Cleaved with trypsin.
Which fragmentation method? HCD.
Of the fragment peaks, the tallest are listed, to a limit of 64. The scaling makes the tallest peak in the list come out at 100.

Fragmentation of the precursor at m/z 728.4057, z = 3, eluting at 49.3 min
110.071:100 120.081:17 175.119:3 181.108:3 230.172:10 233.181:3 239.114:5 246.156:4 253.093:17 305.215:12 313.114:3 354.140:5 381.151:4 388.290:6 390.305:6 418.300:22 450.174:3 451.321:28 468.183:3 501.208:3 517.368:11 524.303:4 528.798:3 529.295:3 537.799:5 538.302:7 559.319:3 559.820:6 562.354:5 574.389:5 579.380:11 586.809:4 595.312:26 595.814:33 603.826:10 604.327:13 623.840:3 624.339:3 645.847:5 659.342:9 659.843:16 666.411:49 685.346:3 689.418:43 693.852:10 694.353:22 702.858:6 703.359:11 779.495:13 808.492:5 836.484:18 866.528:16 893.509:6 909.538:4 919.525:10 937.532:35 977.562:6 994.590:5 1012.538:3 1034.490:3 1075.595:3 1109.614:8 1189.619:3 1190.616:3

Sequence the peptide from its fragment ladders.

The precursor is at m/z 728.4057, its charge is 3+, and its neutral mass is 2182.195 Da.

With water plus a proton (19.018) as the starting point, the y ladder from the C-terminus reads:
y1 451.321: +432.303 = K(+304.21)
y2 579.380: +128.059 = Q
y3 666.411: +87.031 = S
y4 779.495: +113.084 = L/I
y5 866.528: +87.033 = S
y6 994.590: +128.062 = Q
y7 1109.614: +115.024 = D
What is left from the last y ion to MH+: 1073.59 = an open gap

b series read N-terminus first; origin at a proton (1.007):
b1 418.300: +417.293 = L/I with the terminal +304.21
b2 517.368: +99.068 = V
b3 574.389: +57.021 = G
b4 689.418: +115.029 = D
b5 836.484: +147.066 = F
b6 937.532: +101.048 = T
b8 1189.619: +252.087 = a gap that could be D + H

Across the two ladders, b 937.532 to the complement of y 1109.614: 137.06 = H

We match the spectrum to (+304.21)-LVGDFTHDQSISQK(+304.21), calculated mass 2182.188 Da. Caveat: nothing in these steps tells L from I.

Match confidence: very strong
Marked peaks: immonium H = 110.07; immonium F = 120.08; internal-TH = 239.11; internal-HD = 253.09; tag ion = 305.22; internal-THD = 354.14; internal-HDQ = 381.15; a1 = 390.31; b1 = 418.30; y1 = 451.32; internal-HDQS = 468.18; internal-DFTH = 501.21; b2 = 517.37; b7-H2O 2+ = 528.80; b7-H2O 2+ isotope = 529.30; b7 2+ = 537.80; b7 2+ isotope = 538.30; y2-NH3 = 562.35; b3 = 574.39; y2 = 579.38; b8 2+ = 595.31; b8 2+ isotope = 595.81; y8 2+ = 623.84; y8 2+ isotope = 624.34; b9 2+ = 659.34; y3 = 666.41; b4 = 689.42; b10-H2O 2+ = 693.85; b10 2+ = 702.86; y4 = 779.50; a5 = 808.49; b5 = 836.48; y5 = 866.53; a6 = 909.54; b6-H2O = 919.53; b6 = 937.53; y6-NH3 = 977.56; y6 = 994.59; y7 = 1109.61; b8 = 1189.62; b8 isotope = 1190.62